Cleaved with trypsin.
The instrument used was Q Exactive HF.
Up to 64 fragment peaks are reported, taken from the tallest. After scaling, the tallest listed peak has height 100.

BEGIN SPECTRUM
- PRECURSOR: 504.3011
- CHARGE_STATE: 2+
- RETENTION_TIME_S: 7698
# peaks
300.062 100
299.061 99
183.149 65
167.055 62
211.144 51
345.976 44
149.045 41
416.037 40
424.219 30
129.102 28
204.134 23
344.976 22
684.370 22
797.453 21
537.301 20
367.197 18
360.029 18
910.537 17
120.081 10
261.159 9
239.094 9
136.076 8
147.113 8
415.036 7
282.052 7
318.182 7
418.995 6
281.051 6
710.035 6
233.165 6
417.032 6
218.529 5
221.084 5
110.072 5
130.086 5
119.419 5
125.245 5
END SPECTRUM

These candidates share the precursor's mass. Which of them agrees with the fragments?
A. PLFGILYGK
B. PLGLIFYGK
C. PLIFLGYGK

It is C, PLIFLGYGK.

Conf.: 0.99
Marked peaks:
mz,ion
147.113,y1
204.134,y2
367.197,y3
424.219,y4
537.301,y5
684.370,y6
797.453,y7
910.537,y8
211.144,b2
129.102,y1-H2O
130.086,y1-NH3
183.149,a2
318.182,internal-FLG
120.081,immonium F
136.076,immonium Y